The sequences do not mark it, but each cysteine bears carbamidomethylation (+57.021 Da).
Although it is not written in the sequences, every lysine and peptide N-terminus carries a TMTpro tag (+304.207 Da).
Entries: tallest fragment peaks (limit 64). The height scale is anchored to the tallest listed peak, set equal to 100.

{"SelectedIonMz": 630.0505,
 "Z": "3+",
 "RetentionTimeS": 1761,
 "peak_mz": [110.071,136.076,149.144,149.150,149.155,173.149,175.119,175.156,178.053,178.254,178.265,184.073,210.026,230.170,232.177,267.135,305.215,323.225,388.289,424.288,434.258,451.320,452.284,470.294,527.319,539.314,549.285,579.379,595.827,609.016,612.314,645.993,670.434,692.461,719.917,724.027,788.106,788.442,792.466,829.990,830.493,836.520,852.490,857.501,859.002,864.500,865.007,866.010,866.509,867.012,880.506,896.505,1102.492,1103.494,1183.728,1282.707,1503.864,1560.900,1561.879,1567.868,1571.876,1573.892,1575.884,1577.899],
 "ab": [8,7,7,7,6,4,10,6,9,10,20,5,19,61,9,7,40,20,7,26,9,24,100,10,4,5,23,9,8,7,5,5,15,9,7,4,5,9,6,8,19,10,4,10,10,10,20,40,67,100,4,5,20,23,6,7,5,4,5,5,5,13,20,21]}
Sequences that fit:
1. EDAKGSLQK (high, 90%)
Modified residues: only the fixed ones
Monoisotopic mass: 1887.1247 Da
Precursor error: +2.6 ppm
Share of listed intensity explained: 14%
Bond coverage: 6 of 8
Protein's organism: Mus musculus
Measured neutral mass: 1887.130 Da
Order taken from the database: A3-K4, G5-S6
Annotated peaks:
ion	m/z
cleaved tag	305.215
b_1	434.258
y_1	451.320
b_2	549.285
y_2	579.379
y_7²⁺	670.434
y_3	692.461
y_5	836.520

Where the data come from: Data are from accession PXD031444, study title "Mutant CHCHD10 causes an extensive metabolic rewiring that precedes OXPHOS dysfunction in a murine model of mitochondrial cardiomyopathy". The sample was sourced from Mus musculus. Sample details: material: heart. Proteolysis was carried out with trypsin. The measurements used Orbitrap Fusion Lumos as the mass spectrometer and HCD for fragmentation.